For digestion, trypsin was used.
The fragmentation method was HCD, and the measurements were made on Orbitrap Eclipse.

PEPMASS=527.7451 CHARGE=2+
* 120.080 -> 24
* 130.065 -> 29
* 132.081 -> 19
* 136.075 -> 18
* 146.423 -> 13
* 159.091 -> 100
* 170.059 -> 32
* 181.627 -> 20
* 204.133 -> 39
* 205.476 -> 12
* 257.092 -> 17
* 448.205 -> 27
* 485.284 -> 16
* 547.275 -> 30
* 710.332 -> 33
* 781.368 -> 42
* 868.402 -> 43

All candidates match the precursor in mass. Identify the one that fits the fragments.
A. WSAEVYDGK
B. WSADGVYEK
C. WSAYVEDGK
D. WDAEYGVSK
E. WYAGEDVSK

C fits best.

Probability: 0.99
Fragment assignments: 204.133 = y2; 448.205 = y4; 547.275 = y5; 710.332 = y6; 781.368 = y7; 868.402 = y8; 136.075 = Y immonium; 159.091 = W immonium